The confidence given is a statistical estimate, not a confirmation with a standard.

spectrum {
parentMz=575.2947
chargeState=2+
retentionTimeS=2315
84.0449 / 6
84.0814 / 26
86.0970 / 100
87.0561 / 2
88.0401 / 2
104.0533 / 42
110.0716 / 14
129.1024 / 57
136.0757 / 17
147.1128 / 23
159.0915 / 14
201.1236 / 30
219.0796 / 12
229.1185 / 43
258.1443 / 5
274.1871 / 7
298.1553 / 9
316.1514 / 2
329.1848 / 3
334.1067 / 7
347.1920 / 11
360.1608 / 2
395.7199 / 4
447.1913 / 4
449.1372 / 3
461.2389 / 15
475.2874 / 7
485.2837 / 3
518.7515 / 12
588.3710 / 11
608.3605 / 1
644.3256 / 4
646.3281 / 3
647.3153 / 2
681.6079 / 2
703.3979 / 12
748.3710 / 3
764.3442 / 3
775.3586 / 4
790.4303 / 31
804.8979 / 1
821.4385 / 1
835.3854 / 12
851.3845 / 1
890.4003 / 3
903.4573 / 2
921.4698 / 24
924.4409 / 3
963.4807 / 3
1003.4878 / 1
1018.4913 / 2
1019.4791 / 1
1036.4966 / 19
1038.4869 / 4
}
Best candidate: LDMSDLKAEK, 0.99
Mods: none; Theoretical neutral mass: 1148.5747 Da; Bond coverage: 8 of 9; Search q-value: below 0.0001; Order not shown by the fragments: A8-E9
Marked peaks:
* 84.0449 = imm. E-H2O
* 84.0814 = imm. K-NH3
* 86.0970 = imm. L/I
* 88.0401 = imm. D
* 104.0533 = imm. M
* 129.1024 = y1-H2O
* 147.1128 = y1
* 201.1236 = a2
* 219.0796 = int. MS
* 229.1185 = b2
* 258.1443 = y2-H2O
* 316.1514 = int. SDL
* 329.1848 = y3-H2O
* 334.1067 = int. DMS
* 347.1920 = y3
* 360.1608 = b3
* 395.7199 = y7²⁺
* 447.1913 = b4
* 449.1372 = int. DMSD
* 461.2389 = y8²⁺
* 475.2874 = y4
* 518.7515 = y9²⁺
* 588.3710 = y5
* 703.3979 = y6
* 790.4303 = y7
* 903.4573 = y8-H2O
* 921.4698 = y8
* 1018.4913 = y9-H2O
* 1019.4791 = y9-NH3
* 1036.4966 = y9

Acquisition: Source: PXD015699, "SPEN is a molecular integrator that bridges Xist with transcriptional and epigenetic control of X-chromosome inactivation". Species of origin: Mus musculus. The study asks how the Xist-binding protein SPEN mediates gene silencing during X-chromosome loss of activity in mouse embryos and embryonic stem cells. Proteomics after GFP-trap pull-down from nuclear extracts was used to identify protein partners of SPEN's SPOC domain. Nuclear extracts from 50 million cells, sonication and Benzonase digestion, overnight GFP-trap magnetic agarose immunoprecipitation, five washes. Conditions of this sample: material: nuclear extract; extract: GFP-trap immunoprecipitate. The proteins had been digested by trypsin. Instrument used: Q Exactive HF-X. Fragmentation used: HCD.